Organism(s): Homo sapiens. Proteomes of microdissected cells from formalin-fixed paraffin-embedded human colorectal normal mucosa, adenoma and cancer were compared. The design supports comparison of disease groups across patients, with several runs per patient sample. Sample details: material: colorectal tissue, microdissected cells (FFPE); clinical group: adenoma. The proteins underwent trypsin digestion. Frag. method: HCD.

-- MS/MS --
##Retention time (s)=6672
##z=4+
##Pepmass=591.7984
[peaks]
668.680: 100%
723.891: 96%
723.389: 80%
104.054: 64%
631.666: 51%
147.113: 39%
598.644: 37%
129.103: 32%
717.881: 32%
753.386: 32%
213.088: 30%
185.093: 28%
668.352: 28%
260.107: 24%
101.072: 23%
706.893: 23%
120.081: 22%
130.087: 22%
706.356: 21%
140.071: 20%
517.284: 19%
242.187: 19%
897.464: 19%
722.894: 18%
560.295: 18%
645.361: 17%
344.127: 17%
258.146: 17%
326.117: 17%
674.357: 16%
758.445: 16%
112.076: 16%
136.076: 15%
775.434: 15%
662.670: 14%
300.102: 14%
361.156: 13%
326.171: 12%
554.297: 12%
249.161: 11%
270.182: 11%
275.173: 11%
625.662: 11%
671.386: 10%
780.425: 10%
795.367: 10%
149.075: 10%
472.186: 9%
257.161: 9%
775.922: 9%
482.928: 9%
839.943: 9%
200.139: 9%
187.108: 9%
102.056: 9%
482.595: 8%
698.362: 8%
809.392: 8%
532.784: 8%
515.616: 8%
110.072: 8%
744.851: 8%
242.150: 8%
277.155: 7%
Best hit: (-17.03)-QTMQVDEHARPQTTLEQLQK
Estimated confidence: 0.99
Not ruled out: none
Modifications: cyclisation to pyroglutamate on the N-terminus | Formula: C99H162N30O35S | Explained intensity: 45% | Residues the ladder does not order: Q1-T2, R10-T14, E16-L18
Assigned peaks:
y1	147.113
y2	275.173
y5	645.361
y6	758.445
y11^2	671.386
y12^2	706.893
y13^2	775.434
y13^3	517.284
y14^2	839.943
y14^3	560.295
y15^2	897.464
y15^3	598.644
y16^3	631.666
y17^3	674.357
b2	213.088
b3	344.127
b4	472.186
y1-H2O	129.103
y1-NH3	130.087
y2-H2O	257.161
y2-NH3	258.146
b3-H2O	326.117
b14-NH3^2	795.367
a2	185.093
internal-TMQ	361.156
imm(Q)	101.072
imm(E)	102.056
imm(M)	104.054
imm(H)	110.072